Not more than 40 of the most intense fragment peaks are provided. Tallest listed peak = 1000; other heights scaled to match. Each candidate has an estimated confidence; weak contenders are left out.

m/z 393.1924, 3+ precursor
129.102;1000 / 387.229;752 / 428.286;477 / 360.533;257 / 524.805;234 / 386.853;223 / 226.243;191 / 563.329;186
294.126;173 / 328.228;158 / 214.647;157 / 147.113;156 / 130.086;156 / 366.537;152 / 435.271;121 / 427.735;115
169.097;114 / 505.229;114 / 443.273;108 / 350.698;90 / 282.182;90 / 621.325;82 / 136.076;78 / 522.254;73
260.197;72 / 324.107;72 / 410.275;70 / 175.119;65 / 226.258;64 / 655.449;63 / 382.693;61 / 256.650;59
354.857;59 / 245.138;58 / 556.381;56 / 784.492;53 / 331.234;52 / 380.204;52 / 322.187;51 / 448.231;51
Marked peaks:
| m/z | ion |
|---|---|
| 175.119 | y(1) |
| 322.187 | y(2) |
| 324.107 | b(2) |
| 350.698 | y(5)²⁺ |
| 360.533 | prec-H3PO4³⁺ |
| 380.204 | b(4)-H3PO4 |
| 427.735 | y(7)²⁺ |
| 435.271 | y(3) |
| 563.329 | y(4) |
Sequence: RS(ph)PGHQLFR - 99%
Formula: C48H77N18O15P; Calculated mass: 1176.5553 Da; Error: +0.0 ppm; Matched intensity: 16%; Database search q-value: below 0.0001; Precursor neutral mass: 1176.555 Da
Further peaks fit a co-eluting peptide: KYTEVKPALK, charge 3, m/z 392.90; its peaks: y(1) 147.113, y(2) 260.197, y(3) 331.234, y(4) 428.286, b(4) 522.254, y(5) 556.381, b(5) 621.325, y(6) 655.449, y(7) 784.492

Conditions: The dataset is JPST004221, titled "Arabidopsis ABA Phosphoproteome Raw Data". Taxon: Arabidopsis thaliana. Conditions of this sample: strain: Col-0; genotype: wild type; material: root; treatment: abscisic acid (ABA); dose: 50 µM; time: 0 min; extract: phosphopeptide enrichment (HAMMOC). Digested with trypsin. Instrument: Q Exactive (fragmentation by HCD).